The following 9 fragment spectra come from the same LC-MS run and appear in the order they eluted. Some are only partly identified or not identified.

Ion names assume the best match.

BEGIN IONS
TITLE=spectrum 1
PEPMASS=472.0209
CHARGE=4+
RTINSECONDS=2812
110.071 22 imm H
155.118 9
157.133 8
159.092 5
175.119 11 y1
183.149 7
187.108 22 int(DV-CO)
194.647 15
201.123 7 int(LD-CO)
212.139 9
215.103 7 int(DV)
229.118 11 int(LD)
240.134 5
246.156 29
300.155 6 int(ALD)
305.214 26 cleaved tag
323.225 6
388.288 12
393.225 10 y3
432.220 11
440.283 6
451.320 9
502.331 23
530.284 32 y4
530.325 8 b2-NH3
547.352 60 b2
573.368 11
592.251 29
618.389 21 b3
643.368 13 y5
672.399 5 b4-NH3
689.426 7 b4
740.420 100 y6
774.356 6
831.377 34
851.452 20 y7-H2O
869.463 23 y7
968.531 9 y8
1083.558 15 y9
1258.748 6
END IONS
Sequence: K[TMTpro]NAALDVEPIHAFR
Certainty: 90%
Lower-ranked matches: [TMTpro]-KNAALDVEPIHAFR [5%]
Localization is not certain.
Precursor mass error: +0.1 ppm
Bond coverage: 11 of 13
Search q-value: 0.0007

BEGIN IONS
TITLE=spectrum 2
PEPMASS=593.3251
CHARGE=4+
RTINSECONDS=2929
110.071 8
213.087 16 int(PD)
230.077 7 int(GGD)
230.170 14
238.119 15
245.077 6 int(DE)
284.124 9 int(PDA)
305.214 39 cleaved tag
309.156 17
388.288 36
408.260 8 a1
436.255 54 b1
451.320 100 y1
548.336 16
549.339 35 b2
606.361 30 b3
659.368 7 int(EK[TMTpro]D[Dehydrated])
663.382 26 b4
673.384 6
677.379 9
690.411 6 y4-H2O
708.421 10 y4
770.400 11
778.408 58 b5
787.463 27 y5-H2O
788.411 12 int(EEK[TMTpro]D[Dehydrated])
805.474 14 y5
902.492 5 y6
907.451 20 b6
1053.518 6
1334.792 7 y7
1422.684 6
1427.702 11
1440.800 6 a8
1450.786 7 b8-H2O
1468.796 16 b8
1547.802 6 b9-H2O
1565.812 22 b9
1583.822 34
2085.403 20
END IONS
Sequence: [TMTpro]-MLGGDEEK[TMTpro]D[Dehydrated]PDAAK[TMTpro]
Certainty: 80%
Lower-ranked matches: [TMTpro]-MLGGDEEK[TMTpro]DPD[Dehydrated]AAK[TMTpro] [5%]; other [15%]
Localization is not certain.
Protein match: Complexin-1 (Cplx1, P63041)

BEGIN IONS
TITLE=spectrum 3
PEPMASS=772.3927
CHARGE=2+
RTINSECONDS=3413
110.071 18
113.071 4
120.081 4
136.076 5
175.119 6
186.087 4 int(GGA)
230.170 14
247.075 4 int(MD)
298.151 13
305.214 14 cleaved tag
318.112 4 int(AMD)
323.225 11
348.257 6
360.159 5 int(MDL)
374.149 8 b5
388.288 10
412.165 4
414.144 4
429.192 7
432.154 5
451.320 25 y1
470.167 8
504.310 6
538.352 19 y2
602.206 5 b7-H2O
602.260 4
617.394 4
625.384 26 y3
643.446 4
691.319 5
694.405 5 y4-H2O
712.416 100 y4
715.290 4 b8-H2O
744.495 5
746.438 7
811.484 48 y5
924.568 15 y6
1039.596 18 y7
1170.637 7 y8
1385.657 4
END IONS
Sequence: GMGGAMDLVSSSK[TMTpro]
Certainty: 99%
Lower-ranked matches: -
Precursor mass error: +0.1 ppm
Bond coverage: 8 of 12
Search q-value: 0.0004
Protein match: Succinyl-CoA:3-ketoacid coenzyme A transferase 1, mitochondrial (Oxct1, B2GV06)

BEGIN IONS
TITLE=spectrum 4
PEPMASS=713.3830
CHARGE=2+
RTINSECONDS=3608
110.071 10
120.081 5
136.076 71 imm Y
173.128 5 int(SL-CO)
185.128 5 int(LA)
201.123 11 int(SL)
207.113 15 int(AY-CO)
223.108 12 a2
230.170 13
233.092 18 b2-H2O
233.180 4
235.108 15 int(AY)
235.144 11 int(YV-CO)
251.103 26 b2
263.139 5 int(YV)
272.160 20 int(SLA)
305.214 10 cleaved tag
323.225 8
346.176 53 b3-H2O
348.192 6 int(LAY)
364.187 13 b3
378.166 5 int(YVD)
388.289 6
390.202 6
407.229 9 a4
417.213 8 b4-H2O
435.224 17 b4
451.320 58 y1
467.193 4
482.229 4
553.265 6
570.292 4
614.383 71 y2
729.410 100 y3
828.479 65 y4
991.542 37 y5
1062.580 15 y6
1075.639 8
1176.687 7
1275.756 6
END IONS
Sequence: YSLAYVDYK[TMTpro]
Certainty: 99%
Lower-ranked matches: -
Precursor mass error: +0.2 ppm
Bond coverage: 7 of 8
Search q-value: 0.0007
Protein match: Mitochondrial import receptor subunit TOM34 (Tomm34, Q3KRD5)

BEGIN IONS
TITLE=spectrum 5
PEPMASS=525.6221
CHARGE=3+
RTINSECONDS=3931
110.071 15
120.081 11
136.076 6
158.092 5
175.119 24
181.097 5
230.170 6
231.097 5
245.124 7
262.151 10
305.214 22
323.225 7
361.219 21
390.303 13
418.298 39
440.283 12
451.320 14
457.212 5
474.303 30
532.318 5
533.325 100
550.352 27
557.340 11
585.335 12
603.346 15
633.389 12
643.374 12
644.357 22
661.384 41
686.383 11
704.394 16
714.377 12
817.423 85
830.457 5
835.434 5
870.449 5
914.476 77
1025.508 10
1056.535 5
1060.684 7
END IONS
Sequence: no confident match

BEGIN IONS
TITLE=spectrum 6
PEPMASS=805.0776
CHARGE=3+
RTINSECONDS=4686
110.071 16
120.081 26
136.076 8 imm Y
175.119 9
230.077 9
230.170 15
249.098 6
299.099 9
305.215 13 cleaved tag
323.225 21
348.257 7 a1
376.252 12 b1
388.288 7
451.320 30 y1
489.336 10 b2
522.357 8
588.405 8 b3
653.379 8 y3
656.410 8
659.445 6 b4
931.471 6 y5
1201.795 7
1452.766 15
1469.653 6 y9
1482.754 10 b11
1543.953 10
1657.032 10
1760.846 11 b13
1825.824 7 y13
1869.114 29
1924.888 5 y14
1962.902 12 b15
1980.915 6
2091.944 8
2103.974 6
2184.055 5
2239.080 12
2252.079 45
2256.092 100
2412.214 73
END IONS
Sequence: [TMTpro]-ALVAVGEIC[Carbamidomethyl]QDYDSDK[TMTpro] and a sodium ion in place of a proton (+21.982 Da), position not fixed by the fragments
Certainty: 90%
Lower-ranked matches: -
Protein match: Copine 4 (Cpne4, A0ABK0LVU1)

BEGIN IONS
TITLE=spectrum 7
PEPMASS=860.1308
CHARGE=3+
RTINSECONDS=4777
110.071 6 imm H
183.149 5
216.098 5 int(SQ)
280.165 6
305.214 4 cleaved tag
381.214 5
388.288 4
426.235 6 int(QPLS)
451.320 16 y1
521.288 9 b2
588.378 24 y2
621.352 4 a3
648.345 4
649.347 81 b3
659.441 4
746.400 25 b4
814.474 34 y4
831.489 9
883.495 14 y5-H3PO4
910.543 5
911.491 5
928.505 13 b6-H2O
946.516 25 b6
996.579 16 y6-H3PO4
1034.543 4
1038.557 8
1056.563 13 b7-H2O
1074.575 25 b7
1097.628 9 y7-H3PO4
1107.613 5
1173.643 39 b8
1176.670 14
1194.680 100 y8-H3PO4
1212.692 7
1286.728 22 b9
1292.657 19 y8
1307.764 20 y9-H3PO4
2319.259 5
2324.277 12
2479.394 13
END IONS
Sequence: [TMTpro]-SEQPLSQVLPTLS[Phospho]PEHK[TMTpro]
Certainty: 99%
Lower-ranked matches: -
Precursor mass error: +0.2 ppm
Bond coverage: 10 of 16
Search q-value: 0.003
Protein match: Serine/arginine repetitive matrix 2 (Srrm2, A0A8I6A2Y2)

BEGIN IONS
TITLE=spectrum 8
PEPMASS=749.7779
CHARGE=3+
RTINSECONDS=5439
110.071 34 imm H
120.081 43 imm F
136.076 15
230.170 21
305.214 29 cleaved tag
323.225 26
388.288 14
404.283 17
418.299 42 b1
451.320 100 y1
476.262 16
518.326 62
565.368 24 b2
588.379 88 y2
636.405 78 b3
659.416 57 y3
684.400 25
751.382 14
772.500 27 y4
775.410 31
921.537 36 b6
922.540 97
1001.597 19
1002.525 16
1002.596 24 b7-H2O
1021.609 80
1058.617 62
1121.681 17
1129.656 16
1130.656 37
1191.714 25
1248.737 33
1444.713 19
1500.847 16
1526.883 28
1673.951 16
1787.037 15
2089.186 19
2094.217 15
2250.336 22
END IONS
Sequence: [TMTpro]-IFAIGDVVAGPMLAHK[TMTpro]
Certainty: 99%
Lower-ranked matches: -
Precursor mass error: +0.6 ppm
Bond coverage: 8 of 15
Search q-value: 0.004
Protein match: Dihydrolipoyl dehydrogenase, mitochondrial (Dld, Q6P6R2)

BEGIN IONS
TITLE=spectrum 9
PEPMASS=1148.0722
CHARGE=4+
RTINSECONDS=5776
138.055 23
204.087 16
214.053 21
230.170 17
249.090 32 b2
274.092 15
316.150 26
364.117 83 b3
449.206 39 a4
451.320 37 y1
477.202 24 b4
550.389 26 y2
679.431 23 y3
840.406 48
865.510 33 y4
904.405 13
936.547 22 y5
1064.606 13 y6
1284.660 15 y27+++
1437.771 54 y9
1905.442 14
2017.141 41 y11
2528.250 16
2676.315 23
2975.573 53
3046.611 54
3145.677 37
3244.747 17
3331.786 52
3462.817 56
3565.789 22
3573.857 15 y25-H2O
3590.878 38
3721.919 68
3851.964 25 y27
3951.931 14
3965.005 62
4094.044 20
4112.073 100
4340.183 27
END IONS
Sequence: TM[Oxidation]DIFNEMQMSVVAPVREEYADFK[TMTpro]PFEQAWEVK[TMTpro]
Certainty: 90%
Lower-ranked matches: -
Precursor mass error: -0.4 ppm
Bond coverage: 12 of 32
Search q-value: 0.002
Protein match: Reticulon-4 (Rtn4, Q9JK11)

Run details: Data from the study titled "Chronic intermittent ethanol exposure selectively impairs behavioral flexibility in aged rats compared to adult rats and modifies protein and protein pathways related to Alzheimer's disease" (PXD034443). Sample organism: Rattus norvegicus. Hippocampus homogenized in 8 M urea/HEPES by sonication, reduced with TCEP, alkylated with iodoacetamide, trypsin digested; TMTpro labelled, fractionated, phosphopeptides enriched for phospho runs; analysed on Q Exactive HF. Peptides were produced with trypsin as the protease. The experiment used Q Exactive HF as its mass spectrometer.